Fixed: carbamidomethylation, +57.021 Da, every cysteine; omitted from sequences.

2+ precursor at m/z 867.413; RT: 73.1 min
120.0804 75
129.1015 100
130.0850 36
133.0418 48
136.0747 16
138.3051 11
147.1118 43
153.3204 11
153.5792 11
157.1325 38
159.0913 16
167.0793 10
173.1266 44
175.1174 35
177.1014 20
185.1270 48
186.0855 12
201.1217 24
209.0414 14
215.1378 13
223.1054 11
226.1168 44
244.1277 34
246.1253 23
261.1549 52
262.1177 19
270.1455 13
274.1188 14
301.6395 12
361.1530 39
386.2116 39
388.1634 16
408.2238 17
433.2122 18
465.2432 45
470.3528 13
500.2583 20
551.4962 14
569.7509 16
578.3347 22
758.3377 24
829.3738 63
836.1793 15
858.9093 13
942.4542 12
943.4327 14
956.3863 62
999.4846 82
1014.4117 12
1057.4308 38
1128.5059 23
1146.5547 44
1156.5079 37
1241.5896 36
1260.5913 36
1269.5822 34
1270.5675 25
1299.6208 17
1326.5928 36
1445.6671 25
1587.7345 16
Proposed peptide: SICLNFGIAEENPGGR [99%]
Mods: only the fixed ones
Bond coverage: 12 of 15
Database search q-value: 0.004
Taxon: Nitrospira moscoviensis
Stretches of unproven order: S1-I2
Peaks accounted for:
* 175.1174 = y1
* 386.2116 = y4
* 500.2583 = y5
* 758.3377 = y7
* 829.3738 = y8
* 942.4542 = y9
* 999.4846 = y10
* 1146.5547 = y11
* 1260.5913 = y12
* 201.1217 = b2
* 361.1530 = b3
* 1445.6671 = b13
* 173.1266 = a2
* 858.9093 = precursor-17^2
* 388.1634 = internal CLN
* 120.0804 = imm F
* 133.0418 = imm C(cam)
Probable co-eluting peptide: RFEMYNDTVLGFNK, charge 2, m/z 867.41; its peaks: y1 147.1118, y2 261.1549, y3 408.2238, y4 465.2432, b7 956.3863, b8 1057.4308, b9 1156.5079, b10 1269.5822

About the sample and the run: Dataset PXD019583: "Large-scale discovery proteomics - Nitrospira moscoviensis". The sample was obtained from Nitrospira moscoviensis. The sample: run type: fraction series; strain: M-1; genome: NZ_CP011801.1; material: cells; medium: NOB mineral salts medium with nitrite; setting: membrane bioreactor, steady state; extract: soluble protein fraction, high pH reversed-phase fractionated; fraction: high pH fraction 6. Enzyme used for proteolysis: trypsin. The measurements were made on Q Exactive.